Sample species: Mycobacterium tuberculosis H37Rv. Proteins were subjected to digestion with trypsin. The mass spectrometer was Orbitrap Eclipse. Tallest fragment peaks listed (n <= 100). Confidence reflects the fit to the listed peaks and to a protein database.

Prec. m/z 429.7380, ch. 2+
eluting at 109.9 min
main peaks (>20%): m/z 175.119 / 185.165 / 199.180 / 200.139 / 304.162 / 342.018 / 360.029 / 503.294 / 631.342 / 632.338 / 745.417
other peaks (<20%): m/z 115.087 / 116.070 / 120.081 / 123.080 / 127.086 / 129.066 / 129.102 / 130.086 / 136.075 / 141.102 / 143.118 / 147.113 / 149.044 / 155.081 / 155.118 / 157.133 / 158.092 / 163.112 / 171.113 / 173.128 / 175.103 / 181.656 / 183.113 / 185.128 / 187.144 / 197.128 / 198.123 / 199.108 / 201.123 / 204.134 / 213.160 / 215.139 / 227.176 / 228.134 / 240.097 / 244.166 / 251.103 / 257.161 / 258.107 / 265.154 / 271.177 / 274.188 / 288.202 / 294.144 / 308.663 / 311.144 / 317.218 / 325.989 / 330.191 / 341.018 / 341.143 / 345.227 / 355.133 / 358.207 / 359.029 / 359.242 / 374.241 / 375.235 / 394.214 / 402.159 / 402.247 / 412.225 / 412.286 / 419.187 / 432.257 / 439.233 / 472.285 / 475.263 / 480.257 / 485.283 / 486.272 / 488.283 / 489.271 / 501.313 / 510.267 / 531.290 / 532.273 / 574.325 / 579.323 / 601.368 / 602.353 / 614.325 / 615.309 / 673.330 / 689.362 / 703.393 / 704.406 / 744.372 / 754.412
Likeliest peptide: QELEALR
Estimated confidence: likely
Identified fragments: [(175.119, "y(1)"), (288.202, "y(2)"), (359.242, "y(3)"), (488.283, "y(4)"), (601.368, "y(5)"), (258.107, "b(2)"), (158.092, "y(1)-NH3"), (271.177, "y(2)-NH3"), (240.097, "b(2)-H2O")]
Probably mixed in: LAYATYR, charge 2, m/z 429.23; its peaks: b(2) 185.128, y(3) 439.233, y(4) 510.267, y(5) 673.330, y(6) 744.372